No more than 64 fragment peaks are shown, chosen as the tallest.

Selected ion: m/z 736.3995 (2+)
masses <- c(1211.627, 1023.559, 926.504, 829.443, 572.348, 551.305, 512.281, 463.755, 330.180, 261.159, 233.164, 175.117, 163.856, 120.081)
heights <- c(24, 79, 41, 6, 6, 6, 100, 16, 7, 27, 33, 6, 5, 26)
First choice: LFSTPPQEGIINR 99%
Mods: none
Formula: C66H106N18O20
Calculated mass: 1470.7831 Da
Mass error: +0.9 ppm
Bonds covered: 6 of 12
Protein match: Uncharacterized protein (CHLRE_13g579550v5, A8HTQ3)
Species: Chlamydomonas reinhardtii
Residues the ladder does not order: L1-F2, S3-T4, Q7-E8, G9-N12
Assigned peaks:
- y9²⁺, 512.28
- y9, 1023.56
- y8, 926.50
- a2, 233.16
- b2, 261.16
- imm(F), 120.08
- y11, 1211.63
- y8²⁺, 463.76
- b3-H2O, 330.18
- y7, 829.44
- y5, 572.35
- y1, 175.12

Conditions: This one is from Chlamydomonas reinhardtii. Enzymatic digestion was performed using trypsin. The mass spectrometer used for acquisition was Orbitrap Fusion.